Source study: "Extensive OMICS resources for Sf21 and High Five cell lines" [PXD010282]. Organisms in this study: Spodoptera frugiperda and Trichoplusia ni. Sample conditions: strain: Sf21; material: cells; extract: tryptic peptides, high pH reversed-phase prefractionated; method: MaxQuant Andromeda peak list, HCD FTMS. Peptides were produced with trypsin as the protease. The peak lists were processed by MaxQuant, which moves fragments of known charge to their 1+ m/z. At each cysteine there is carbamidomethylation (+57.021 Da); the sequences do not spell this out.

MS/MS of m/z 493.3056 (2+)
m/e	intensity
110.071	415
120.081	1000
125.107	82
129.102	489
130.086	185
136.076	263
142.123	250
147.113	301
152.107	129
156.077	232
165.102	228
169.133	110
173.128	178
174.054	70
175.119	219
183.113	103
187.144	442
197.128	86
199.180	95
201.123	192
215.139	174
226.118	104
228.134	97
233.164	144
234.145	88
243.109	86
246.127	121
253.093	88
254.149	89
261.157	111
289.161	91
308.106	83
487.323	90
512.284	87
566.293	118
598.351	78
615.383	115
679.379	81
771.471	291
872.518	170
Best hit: LTGVQNLLK (very high)
Molecular formula: C44H80N12O13
Monoisotopic mass: 984.5968 Da
Precursor error: -0.1 ppm
Share of listed intensity explained: 34%
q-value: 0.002
Cleavage: one end was not made by the enzyme
Order not shown by the fragments: G3-V4, N6-L8
Fragment matches:
- y1-H2O, 129.10
- a2, 187.14
- y1, 147.11
- y7, 771.47
- y1-NH3, 130.09
- b2, 215.14
- y8, 872.52
- y5, 615.38
- y4, 487.32
- b3-H2O, 254.15
- b2-H2O, 197.13
- y5-NH3, 598.35